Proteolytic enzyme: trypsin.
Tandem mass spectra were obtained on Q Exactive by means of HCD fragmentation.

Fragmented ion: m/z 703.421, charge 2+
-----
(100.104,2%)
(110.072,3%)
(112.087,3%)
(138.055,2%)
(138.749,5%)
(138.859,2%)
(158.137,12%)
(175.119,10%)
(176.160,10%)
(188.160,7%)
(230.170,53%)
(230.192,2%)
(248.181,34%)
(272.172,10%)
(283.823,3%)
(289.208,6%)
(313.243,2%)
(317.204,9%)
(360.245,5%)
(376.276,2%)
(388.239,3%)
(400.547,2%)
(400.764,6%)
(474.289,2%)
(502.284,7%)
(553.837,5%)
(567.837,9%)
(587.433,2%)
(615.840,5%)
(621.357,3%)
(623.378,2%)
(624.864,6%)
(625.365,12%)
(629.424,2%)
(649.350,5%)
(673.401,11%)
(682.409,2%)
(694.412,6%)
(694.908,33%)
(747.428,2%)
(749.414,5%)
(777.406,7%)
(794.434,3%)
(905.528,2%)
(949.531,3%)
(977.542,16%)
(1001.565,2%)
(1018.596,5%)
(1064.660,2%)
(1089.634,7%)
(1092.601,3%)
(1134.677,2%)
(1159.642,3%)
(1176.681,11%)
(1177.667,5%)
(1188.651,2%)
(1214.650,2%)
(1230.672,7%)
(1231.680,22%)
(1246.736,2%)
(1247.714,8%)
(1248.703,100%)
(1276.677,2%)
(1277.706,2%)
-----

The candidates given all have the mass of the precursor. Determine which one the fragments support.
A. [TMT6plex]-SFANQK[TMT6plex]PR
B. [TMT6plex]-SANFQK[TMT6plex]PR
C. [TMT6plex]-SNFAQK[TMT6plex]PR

The answer is B. Matches (b and y ions) = 9 for A, 12 for B and 9 for C.

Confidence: 99%
Assignments:
112.087: imm R-NH3
175.119: y1+
230.170: cleaved tag
272.172: y2+
289.208: a1+
317.204: b1+
360.245: a2+
388.239: b2+
474.289: a3+
502.284: b3+
567.837: b6++
621.357: a4+
629.424: y3+
649.350: b4+
694.412: precursor-H2O++
694.908: precursor-NH3++
749.414: a5+
777.406: b5+
1001.565: y6-NH3+
1018.596: y6+
1089.634: y7+
1134.677: b6+